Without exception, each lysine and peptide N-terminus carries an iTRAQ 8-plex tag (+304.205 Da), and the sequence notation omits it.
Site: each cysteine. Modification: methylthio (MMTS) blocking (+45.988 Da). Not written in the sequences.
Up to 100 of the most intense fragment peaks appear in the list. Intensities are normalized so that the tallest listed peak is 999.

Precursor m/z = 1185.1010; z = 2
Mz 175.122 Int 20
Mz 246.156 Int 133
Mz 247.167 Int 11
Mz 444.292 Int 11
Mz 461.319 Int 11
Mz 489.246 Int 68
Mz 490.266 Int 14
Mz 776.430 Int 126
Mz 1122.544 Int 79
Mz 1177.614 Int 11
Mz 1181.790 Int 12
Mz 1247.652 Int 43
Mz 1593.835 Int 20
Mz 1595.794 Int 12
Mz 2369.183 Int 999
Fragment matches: y_1 at 175.122; y_2 at 246.156; y_4 at 489.246; y_9 at 1122.544; b_1 at 461.319; b_4 at 776.430; b_9 at 1247.652
Call: RAEDGSVIDYELIDQDAR
Match confidence: good
PTMs: only the fixed ones; Chemical formula: C93[13C]7H161N28[15N]O37; Monoisotopic mass: 2368.1813 Da; Error: +2.6 ppm; Cleavages seen: 6 of 17; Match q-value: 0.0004; Protein's organism: Homo sapiens; Order not shown by the fragments: A2-D4, G5-D9, Y10-D14, Q15-D16

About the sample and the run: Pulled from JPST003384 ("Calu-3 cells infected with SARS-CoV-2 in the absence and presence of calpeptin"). organism=Homo sapiens. Experimental condition: strain: Calu-3; material: cells. Digestion: trypsin. The mass spectrometer used for acquisition was TripleTOF 5600.